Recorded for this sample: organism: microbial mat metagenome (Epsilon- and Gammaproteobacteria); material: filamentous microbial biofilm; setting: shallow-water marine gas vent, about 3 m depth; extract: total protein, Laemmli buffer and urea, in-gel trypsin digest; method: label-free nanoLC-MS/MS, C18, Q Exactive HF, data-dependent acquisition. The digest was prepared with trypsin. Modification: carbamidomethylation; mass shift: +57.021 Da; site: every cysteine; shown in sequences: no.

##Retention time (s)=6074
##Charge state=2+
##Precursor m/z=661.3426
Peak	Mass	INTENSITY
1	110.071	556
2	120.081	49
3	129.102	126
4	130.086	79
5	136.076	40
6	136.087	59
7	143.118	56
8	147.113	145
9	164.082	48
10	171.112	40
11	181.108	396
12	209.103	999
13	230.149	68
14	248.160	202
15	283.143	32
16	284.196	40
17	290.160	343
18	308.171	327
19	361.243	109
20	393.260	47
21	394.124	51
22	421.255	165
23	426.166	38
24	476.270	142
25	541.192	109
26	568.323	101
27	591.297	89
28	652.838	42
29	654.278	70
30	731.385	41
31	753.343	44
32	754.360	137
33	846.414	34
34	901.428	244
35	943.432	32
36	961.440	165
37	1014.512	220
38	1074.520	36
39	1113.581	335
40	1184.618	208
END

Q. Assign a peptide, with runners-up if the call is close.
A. HAVIFYDDLTK
Posterior probability: 99%

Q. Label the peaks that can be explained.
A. 147.113 -> y1+, 248.160 -> y2+, 361.243 -> y3+, 476.270 -> y4+, 591.297 -> y5+, 754.360 -> y6+, 901.428 -> y7+, 1014.512 -> y8+, 1113.581 -> y9+, 1184.618 -> y10+, 209.103 -> b2+, 308.171 -> b3+, 421.255 -> b4+, 568.323 -> b5+, 731.385 -> b6+, 846.414 -> b7+, 961.440 -> b8+, 1074.520 -> b9+, 129.102 -> y1-H2O+, 130.086 -> y1-NH3+, 230.149 -> y2-H2O+, 290.160 -> b3-H2O+, 943.432 -> b8-H2O+, 181.108 -> a2+, 393.260 -> a4+, 143.118 -> int. AV-CO, 171.112 -> int. AV, 284.196 -> int. AVI, 394.124 -> int. YDD, 426.166 -> int. FYD, 541.192 -> int. FYDD, 110.071 -> immonium H, 120.081 -> immonium F, 136.076 -> immonium Y

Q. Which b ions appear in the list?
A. b2, b3, b4, b5, b6, b7, b8 and b9.

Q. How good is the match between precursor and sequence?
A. Computed m/z 661.3430, giving -0.6 ppm error.

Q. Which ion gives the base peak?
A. Assignment for m/z 209.103: b2+, i.e. the first 2 residues (HA), charge 1+.